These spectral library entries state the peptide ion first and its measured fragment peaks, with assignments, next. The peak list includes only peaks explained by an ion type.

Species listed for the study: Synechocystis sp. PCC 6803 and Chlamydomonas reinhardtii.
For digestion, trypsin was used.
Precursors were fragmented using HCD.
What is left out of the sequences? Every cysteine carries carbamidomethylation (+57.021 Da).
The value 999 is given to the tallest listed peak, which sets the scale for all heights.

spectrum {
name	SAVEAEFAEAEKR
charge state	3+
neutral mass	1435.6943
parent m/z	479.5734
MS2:
120.081,367 imm(F)
131.081,999 a(2)
159.076,602 b(2)
175.119,283 y(1)
258.144,194 b(3)
300.155,118 int(AVE)
303.213,275 y(2)
348.153,173 int(AEF)
352.190,122 y(6)++
425.724,197 y(7)++
481.241,122 y(8)-H2O++
503.291,307 y(4)
525.763,340 y(9)++
581.278,214 y(10)-H2O++
590.285,149 y(10)++
590.785,201 y(10)++ iso1
632.331,647 y(5)
703.370,932 y(6)
850.436,680 y(7)
979.487,257 y(8)
1050.519,372 y(9)
}
Match probability: 0.99

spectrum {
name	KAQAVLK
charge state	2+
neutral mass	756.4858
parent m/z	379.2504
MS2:
129.102,999 y(1)-H2O
130.086,737 y(1)-NH3
147.113,781 y(1)
200.103,139 int(AQ)
242.186,98 y(2)-H2O
260.196,432 y(2)
271.140,343 int(AQA)
299.172,162 int(QAV)
311.172,141 b(3)-NH3
370.207,173 int(AQAV)
370.737,592 parent-NH3++
382.209,357 b(4)-NH3
399.236,221 b(4)
430.301,154 y(4)
470.308,113 a(5)
498.303,514 b(5)
558.360,197 y(5)
611.386,171 b(6)
629.396,809 y(6)
}
Match probability: 0.99

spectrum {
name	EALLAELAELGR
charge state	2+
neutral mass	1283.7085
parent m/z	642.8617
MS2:
173.092,196 a(2)
183.076,185 b(2)-H2O
201.087,408 b(2)
314.170,319 b(3)
385.204,135 int(AELA)
545.302,149 y(5)
658.386,291 y(6)
787.426,371 y(7)
858.464,999 y(8)
971.547,536 y(9)
}
Match probability: 0.99

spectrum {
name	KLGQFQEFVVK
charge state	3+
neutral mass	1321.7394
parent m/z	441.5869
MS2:
120.081,999 imm(F)
129.102,202 y(1)-H2O
130.086,125 y(1)-NH3
147.112,220 y(1)
246.181,202 y(2)
277.118,107 int(EF)
345.247,120 y(3)
376.187,81 int(EFV)
410.238,91 b(4)-NH3
427.265,201 b(4)
492.314,108 y(4)
621.359,106 y(5)
732.392,136 y(6)-NH3
749.413,132 y(6)
}
Match probability: 0.99

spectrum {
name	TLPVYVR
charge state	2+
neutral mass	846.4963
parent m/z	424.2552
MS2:
175.119,136 y(1)
187.144,884 a(2)
197.129,69 b(2)-H2O
215.139,89 b(2)
317.189,282 y(5)++
360.193,95 int(PVY)
437.251,446 y(3)
536.318,277 y(4)
633.370,999 y(5)
}
Match probability: 0.98